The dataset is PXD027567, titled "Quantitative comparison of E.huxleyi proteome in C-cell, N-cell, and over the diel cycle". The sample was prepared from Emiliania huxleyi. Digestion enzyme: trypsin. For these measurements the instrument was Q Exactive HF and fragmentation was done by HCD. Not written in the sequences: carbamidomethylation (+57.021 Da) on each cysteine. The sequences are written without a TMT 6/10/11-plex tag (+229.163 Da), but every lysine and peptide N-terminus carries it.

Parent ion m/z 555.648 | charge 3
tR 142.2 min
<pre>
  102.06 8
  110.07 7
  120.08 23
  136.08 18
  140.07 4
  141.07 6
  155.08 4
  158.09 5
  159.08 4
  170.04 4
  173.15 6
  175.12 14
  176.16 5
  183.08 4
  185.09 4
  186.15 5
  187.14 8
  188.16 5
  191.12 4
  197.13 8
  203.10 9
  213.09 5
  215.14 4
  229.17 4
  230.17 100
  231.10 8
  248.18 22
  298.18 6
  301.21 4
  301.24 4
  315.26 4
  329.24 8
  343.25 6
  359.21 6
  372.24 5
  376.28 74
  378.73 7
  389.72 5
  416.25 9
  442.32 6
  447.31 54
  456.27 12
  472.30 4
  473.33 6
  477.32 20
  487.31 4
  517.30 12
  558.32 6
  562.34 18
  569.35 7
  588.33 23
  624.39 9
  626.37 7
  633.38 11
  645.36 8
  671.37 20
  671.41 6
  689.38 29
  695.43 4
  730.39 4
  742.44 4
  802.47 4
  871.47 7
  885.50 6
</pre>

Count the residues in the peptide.
Residues: 11.

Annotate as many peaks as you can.
y1 +K = 376.28; y2 +A = 447.31; y3 +D = 562.34; y4 +A = 633.38; b1 +W = 416.25; b2 +T = 517.30; b3 +A = 588.33; b4 +T = 689.38; b5 +L = 802.47; b4-H2O = 671.37; b6-H2O = 885.50; Imm-E = 102.06; whole tag = 230.17

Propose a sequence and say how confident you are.
WTATLTEADAK
Match probability: 0.99
Likely co-fragmented peptide: PEIGSTGVAFTK (3+), giving b2 = 456.27; y2 = 477.32; b3 = 569.35; y3 = 624.39; b4 = 626.37; y4 = 695.43; b7 = 871.47